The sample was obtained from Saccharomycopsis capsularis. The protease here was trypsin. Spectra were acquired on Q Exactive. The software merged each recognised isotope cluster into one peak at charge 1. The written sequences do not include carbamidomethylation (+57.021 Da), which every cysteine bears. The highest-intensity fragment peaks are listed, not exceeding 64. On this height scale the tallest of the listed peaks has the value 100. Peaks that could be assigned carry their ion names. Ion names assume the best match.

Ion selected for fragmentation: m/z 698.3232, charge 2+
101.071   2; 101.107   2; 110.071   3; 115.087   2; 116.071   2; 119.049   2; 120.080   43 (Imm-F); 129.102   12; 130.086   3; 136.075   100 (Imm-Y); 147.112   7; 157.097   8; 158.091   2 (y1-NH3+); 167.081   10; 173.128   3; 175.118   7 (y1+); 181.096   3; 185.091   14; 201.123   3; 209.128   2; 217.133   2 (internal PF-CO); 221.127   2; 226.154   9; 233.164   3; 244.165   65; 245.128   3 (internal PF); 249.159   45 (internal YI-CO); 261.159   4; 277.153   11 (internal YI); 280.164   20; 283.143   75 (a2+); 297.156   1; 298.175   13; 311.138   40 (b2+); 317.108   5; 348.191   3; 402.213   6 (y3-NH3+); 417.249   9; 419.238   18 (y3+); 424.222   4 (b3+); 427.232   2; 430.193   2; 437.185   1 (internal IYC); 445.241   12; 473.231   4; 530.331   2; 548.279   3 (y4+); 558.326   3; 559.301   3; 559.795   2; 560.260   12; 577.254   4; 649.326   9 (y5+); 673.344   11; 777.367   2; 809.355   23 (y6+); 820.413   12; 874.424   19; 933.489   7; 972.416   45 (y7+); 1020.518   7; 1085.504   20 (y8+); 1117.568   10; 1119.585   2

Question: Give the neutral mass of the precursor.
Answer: That works out to 1394.632 Da: (m/z − 1.00728) × 2.

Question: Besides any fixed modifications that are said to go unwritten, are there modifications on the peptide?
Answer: No, there is none to report.

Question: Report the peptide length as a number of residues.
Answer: It contains 10 residues.

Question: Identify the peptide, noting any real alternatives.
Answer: FYIYCTEPFR (0.99)

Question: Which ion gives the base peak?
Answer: mz=136.075; ion=Imm-Y; description=the immonium ion of tyrosine

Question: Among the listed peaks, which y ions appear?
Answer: y1, y3, y4, y5, y6, y7 and y8.

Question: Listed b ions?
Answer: b2 and b3.